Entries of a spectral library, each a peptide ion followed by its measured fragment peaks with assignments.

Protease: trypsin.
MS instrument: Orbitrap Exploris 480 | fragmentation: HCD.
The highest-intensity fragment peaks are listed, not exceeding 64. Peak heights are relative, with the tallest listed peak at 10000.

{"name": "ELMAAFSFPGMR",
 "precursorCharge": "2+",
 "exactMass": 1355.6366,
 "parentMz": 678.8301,
 "productMz": [104.054, 110.072, 111.133, 120.081, 129.103, 130.066, 136.076, 159.093, 175.120, 191.119, 197.130, 203.086, 215.141, 219.114, 225.125, 243.135, 255.119, 255.152, 272.127, 272.176, 274.122, 356.166, 357.161, 359.173, 374.178, 385.211, 400.276, 403.171, 427.205, 443.211, 445.221, 460.236, 487.247, 498.238, 531.325, 547.307, 568.306, 607.309, 646.359, 684.370, 694.338, 717.075, 759.438, 841.406, 912.447, 945.523, 946.510, 983.482, 1089.558, 1114.517, 1131.641],
 "I": [2810, 890, 453, 3145, 2079, 587, 1399, 2920, 1390, 1404, 1156, 1544, 5659, 514, 764, 6064, 573, 583, 825, 701, 1180, 3711, 526, 604, 1726, 599, 632, 525, 2366, 1509, 597, 3215, 623, 925, 2474, 531, 487, 2756, 3442, 500, 7920, 487, 1930, 10000, 9414, 1405, 665, 7368, 957, 4788, 561],
 "ion": ["M immonium", "", "", "F immonium", "", "", "", "", "y1+", "", "", "int(MA)", "a2+", "", "b2-H2O+", "b2+", "", "", "", "", "int(MAA)", "b3-H2O+", "", "", "b3+", "", "", "", "b4-H2O+", "y4-NH3+", "", "y4+", "", "b5-H2O+", "", "", "", "y5+", "", "", "y6+", "", "", "y7+", "y8+", "", "", "y9+", "", "y10+", ""]}
ID confidence: near certain

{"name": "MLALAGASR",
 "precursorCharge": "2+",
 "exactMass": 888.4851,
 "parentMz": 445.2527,
 "productMz": [102.056, 104.053, 110.072, 120.081, 129.103, 130.087, 136.077, 143.119, 147.114, 157.098, 157.134, 158.093, 159.093, 171.114, 172.116, 175.119, 185.130, 185.166, 187.146, 204.136, 213.160, 217.138, 240.137, 245.133, 256.168, 262.153, 298.215, 316.170, 351.118, 373.186, 384.229, 387.206, 390.212, 391.209, 427.199, 429.256, 437.777, 447.275, 461.249, 472.294, 519.302, 528.255, 532.751, 544.276, 551.267, 557.316, 559.313, 574.334, 577.342, 582.286, 603.349, 617.804, 620.298, 645.371, 650.389, 674.409, 675.412, 676.410, 702.362, 719.363, 758.459, 763.478, 789.496, 862.471],
 "I": [194, 1769, 239, 568, 2251, 599, 532, 2047, 890, 161, 640, 216, 336, 333, 1604, 828, 618, 1136, 165, 325, 761, 7490, 287, 2981, 227, 170, 210, 2666, 162, 206, 219, 221, 2705, 385, 211, 168, 196, 472, 4902, 199, 172, 194, 348, 267, 584, 170, 289, 3865, 828, 397, 260, 496, 333, 10000, 372, 437, 1205, 1605, 276, 214, 1609, 449, 549, 250],
 "ion": ["", "M immonium", "", "", "", "", "", "", "", "", "int(LA-CO)", "y1-NH3+", "", "", "", "y1+", "int(LA)", "", "", "", "", "a2+", "", "b2+", "int(ALA)", "y2+", "int(LAL)", "b3+", "", "y4-NH3+", "", "", "y4+", "", "", "b4+", "", "", "y5+", "", "", "", "", "", "", "b6+", "", "y6+", "", "", "", "", "", "y7+", "", "", "", "", "", "", "y8+", "", "", ""]}
ID confidence: near certain

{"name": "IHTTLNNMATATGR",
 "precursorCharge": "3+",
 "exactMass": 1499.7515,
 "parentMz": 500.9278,
 "productMz": [104.054, 110.072, 120.082, 127.088, 129.103, 136.077, 145.098, 147.114, 166.062, 171.114, 173.093, 175.121, 187.109, 199.109, 215.105, 229.095, 232.141, 238.120, 246.182, 248.162, 251.151, 256.131, 258.147, 303.205, 316.166, 327.205, 333.190, 337.190, 352.201, 355.200, 370.211, 373.212, 386.246, 389.201, 396.227, 397.713, 404.254, 405.230, 414.236, 435.238, 439.269, 453.250, 457.287, 465.284, 483.296, 505.275, 544.276, 558.301, 566.333, 576.314, 670.327, 671.327, 680.375, 681.369, 707.356, 761.423, 766.425, 776.411, 777.399, 785.357, 786.356, 794.420, 820.438, 925.467],
 "I": [2549, 332, 236, 259, 1663, 251, 326, 936, 437, 364, 309, 316, 3669, 1016, 516, 242, 249, 486, 579, 354, 865, 2172, 282, 4341, 268, 5882, 927, 317, 309, 10000, 472, 1519, 709, 353, 761, 491, 2811, 300, 1476, 249, 825, 389, 549, 2199, 6250, 4858, 246, 1177, 518, 5152, 428, 460, 1097, 457, 579, 315, 310, 341, 693, 1003, 2193, 2698, 376, 264],
 "ion": ["M immonium", "H immonium", "", "", "", "", "", "", "", "", "", "y1+", "", "", "", "", "y2+", "", "", "", "b2+", "", "", "", "y3-NH3+", "", "y3+", "", "b3+", "", "", "", "", "b7-NH3++", "", "b7++", "", "", "", "b4-H2O+", "", "b4+", "", "", "", "y5+", "", "y6-H2O+", "b5+", "y6+", "", "", "b6+", "", "y7+", "", "a7+", "b7-H2O+", "b7-NH3+", "", "", "b7+", "", "b8+"]}
ID confidence: near certain

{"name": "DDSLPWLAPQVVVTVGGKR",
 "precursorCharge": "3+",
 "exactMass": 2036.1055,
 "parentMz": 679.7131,
 "productMz": [101.072, 110.072, 120.082, 125.071, 129.103, 130.066, 136.078, 147.113, 159.093, 173.129, 175.121, 185.059, 201.125, 207.114, 226.120, 231.062, 235.110, 256.146, 282.182, 284.142, 288.206, 300.085, 318.094, 385.177, 397.227, 413.171, 417.257, 468.263, 476.772, 502.779, 536.323, 566.812, 570.351, 577.803, 605.872, 613.415, 614.419, 617.380, 627.340, 676.348, 693.367, 700.874, 711.352, 716.451, 744.396, 755.450, 758.063, 758.407, 766.917, 792.430, 792.914, 803.979, 815.516, 839.449, 881.442, 904.956, 905.456, 914.589, 952.535, 1004.547, 1139.692, 1154.610, 1210.734, 1323.821],
 "I": [988, 744, 1921, 839, 2742, 775, 624, 688, 1665, 786, 1254, 633, 836, 1037, 797, 3162, 693, 2622, 788, 5366, 749, 5332, 4656, 852, 4265, 964, 641, 3528, 938, 727, 2419, 1045, 5254, 751, 2180, 690, 743, 2255, 923, 754, 1017, 1335, 889, 2366, 1870, 865, 721, 768, 918, 1115, 4875, 5762, 1910, 1429, 762, 952, 1531, 679, 893, 697, 10000, 1116, 3149, 2010],
 "ion": ["Q immonium", "", "", "", "", "", "", "", "W immonium", "int(SL-CO)", "y1+", "", "int(SL)", "", "int(PQ)", "b2+", "", "int(PW-CO)", "int(LAP)", "int(PW)", "", "b3-H2O+", "b3+", "", "int(LPW)", "b4-H2O+", "y4+", "int(PWLA)", "", "", "", "", "y11++", "", "y12++", "", "", "y6+", "", "", "", "", "", "y7+", "", "y14++", "", "", "", "", "", "y15++", "y8+", "", "", "", "", "y9+", "y18-H2O++", "", "y11+", "", "y12+", "y13+"]}
ID confidence: near certain